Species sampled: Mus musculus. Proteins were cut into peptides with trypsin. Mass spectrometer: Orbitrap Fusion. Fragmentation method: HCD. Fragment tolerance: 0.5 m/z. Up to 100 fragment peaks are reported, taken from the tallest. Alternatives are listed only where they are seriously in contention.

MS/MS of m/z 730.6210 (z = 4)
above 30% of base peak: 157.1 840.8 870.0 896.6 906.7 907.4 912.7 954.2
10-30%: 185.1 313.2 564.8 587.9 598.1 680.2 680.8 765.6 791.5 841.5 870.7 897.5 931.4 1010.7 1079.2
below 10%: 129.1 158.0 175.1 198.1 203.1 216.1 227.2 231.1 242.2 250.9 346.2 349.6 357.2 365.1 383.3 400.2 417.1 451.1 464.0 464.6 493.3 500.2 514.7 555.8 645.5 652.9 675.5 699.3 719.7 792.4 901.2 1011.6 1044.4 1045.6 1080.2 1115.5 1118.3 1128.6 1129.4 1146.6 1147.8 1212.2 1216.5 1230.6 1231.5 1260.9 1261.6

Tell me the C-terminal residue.
Arginine, written R.

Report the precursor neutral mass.
2918.455 Da, where the mass equals 4 times (m/z − 1.00728).

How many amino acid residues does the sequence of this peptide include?
The peptide is 24 residues long.

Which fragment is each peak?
[(157.1, "a2 or y1-H2O"), (175.1, "y1"), (185.1, "b2"), (313.2, "b3"), (383.3, "b4-NH3"), (400.2, "b4"), (500.2, "y4"), (564.8, "b10^2"), (587.9, "y9^2"), (598.1, "y14^3"), (645.5, "y10^2"), (719.7, "y17^3"), (765.6, "y18^3"), (791.5, "y12^2"), (840.8, "y20^3"), (870.0, "y21^3"), (896.6, "y14^2"), (912.7, "y22^3"), (954.2, "y15^2"), (1010.7, "y16^2"), (1079.2, "y17^2"), (1128.6, "b10"), (1129.4, "b10 M+1"), (1147.8, "y18^2"), (1260.9, "y20^2")]

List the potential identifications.
ALQSPEHHIDPIYEDRVYQKPPMR - very high

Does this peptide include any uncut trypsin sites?
Count: 1. Location: after R16.